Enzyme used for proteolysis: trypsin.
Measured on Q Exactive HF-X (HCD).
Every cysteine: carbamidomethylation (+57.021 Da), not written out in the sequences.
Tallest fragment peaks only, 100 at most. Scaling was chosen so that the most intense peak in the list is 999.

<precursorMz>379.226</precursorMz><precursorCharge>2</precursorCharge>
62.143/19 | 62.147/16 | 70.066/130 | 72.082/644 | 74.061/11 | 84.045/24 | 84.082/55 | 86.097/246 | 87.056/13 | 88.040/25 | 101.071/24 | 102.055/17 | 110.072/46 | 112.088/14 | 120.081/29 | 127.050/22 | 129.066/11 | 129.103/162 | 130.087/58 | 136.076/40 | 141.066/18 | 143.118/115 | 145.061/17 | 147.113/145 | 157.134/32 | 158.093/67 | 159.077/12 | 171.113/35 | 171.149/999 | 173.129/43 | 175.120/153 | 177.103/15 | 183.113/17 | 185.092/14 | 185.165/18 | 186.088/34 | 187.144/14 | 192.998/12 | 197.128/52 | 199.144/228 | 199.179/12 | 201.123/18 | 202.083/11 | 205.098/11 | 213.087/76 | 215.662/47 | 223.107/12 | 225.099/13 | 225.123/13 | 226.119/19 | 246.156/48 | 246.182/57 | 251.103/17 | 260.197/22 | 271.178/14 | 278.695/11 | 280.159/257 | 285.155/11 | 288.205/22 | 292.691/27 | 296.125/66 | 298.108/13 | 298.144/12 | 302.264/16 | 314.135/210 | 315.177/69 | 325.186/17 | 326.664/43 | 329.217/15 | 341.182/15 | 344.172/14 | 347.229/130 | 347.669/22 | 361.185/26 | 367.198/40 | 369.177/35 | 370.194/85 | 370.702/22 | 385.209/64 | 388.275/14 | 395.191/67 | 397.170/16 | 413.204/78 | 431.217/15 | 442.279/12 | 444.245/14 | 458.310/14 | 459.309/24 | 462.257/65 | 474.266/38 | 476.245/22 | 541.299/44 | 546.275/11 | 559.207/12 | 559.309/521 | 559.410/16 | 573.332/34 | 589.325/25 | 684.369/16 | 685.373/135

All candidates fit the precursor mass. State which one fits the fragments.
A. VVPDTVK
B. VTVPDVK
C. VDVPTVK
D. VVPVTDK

Candidate A. b and y ions that find a matching peak: 7 for A, 3 for B, 3 for C and 5 for D.

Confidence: 99%
Peak labels:
  147.113 y1
  246.182 y2
  347.229 y3
  462.257 y4
  559.309 y5
  280.159 y5(2+)
  199.144 b2
  129.103 y1-H2O
  130.087 y1-NH3
  329.217 y3-H2O
  444.245 y4-H2O
  541.299 y5-H2O
  171.149 a2
  173.129 int. TV-CO
  183.113 int. TV-H2O
  185.092 int. PD-CO
  197.128 int. VP
  201.123 int. TV
  213.087 int. PD
  296.125 int. PDT-H2O
  314.135 int. PDT
  413.204 int. VPDT
  70.066 P immonium
  72.082 V immonium
  74.061 T immonium
  84.082 K-NH3 immonium
  88.040 D immonium